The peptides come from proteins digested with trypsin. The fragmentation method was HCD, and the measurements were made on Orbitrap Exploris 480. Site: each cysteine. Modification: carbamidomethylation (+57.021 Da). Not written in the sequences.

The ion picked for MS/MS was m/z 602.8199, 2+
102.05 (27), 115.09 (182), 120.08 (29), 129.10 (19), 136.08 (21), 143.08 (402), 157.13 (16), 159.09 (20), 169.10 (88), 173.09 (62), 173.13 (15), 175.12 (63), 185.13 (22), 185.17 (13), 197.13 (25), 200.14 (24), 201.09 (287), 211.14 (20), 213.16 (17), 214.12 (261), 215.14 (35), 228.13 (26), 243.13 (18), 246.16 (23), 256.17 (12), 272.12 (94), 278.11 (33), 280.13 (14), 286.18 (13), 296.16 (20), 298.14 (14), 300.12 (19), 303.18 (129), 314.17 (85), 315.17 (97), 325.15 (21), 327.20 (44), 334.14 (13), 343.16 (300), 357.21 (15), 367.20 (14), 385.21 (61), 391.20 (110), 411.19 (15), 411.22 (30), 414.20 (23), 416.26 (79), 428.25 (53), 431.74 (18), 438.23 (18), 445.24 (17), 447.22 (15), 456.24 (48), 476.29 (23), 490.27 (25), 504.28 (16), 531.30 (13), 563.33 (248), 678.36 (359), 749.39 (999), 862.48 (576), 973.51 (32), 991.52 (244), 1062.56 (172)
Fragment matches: 102.05 (immonium E); 115.09 (a2); 120.08 (immonium F); 143.08 (b2); 157.13 (internal IA-CO); 173.09 (internal AE-CO); 175.12 (y1); 185.13 (internal IA); 201.09 (internal AE); 214.12 (b3); 215.14 (internal EI-CO); 243.13 (internal EI); 246.16 (y2); 272.12 (internal AAE); 296.16 (internal AEI-H2O); 303.18 (y3); 314.17 (internal AEI); 315.17 (a4); 325.15 (b4-H2O); 334.14 (internal ADF); 343.16 (b4); 385.21 (internal AAEI); 416.26 (y4); 428.25 (a5); 431.74 (y8++); 438.23 (b5-H2O); 447.22 (internal IADF); 456.24 (b5); 563.33 (y5); 678.36 (y6); 749.39 (y7); 862.48 (y8); 973.51 (y9-H2O); 991.52 (y9); 1062.56 (y10)
Leading candidate: AAAEIADFLGAR [very high, 99%]
Modified residues: none | Chemical formula: C53H85N15O17 | Theoretical neutral mass: 1203.6248 Da | Precursor mass error: +0.4 ppm | Explained intensity: 87% | Protein: Pyruvate kinase (pyk, A0ABY3H3K5) | Protein positions: 360-371 | Measured neutral mass: 1203.625 Da | Order not shown by the fragments: none